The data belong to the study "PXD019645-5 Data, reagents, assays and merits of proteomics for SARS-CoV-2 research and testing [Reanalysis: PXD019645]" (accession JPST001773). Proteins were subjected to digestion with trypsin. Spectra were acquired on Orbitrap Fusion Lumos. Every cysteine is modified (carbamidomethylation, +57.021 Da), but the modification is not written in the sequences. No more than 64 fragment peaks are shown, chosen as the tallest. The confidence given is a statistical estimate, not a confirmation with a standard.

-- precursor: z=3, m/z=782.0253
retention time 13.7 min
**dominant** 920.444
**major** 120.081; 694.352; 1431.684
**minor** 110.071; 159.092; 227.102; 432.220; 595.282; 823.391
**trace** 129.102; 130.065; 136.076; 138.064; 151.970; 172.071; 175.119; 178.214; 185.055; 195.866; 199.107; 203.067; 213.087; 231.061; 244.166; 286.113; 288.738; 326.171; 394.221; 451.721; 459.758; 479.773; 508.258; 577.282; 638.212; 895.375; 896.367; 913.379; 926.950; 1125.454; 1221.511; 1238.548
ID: DDFNGNLHPDLWPEVYGAER
Reliability: confident, 99%
Mods: none | Calculated monoisotopic mass: 2343.0556 Da | Intensity explained: 87% | Bonds covered: 11 of 19 | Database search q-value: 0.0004 | Observed mass: 2343.054 Da
Labelled peaks:
- Imm-H, 110.071
- Imm-F, 120.081
- Imm-Y, 136.076
- Imm-W, 159.092
- NG internal, 172.071
- y1, 175.119
- PE-CO internal, 199.107
- a2, 203.067
- PD internal, 213.087
- PE internal, 227.102
- b2, 231.061
- NGN internal, 286.113
- PDL internal, 326.171
- y4, 432.220
- y8-H2O++, 451.721
- y5, 595.282
- y6, 694.352
- y7, 823.391
- b8-H2O, 895.375
- b8, 913.379
- y8, 920.444
- y16++, 926.950
- b10, 1125.454
- b11-NH3, 1221.511
- b11, 1238.548
- y12, 1431.684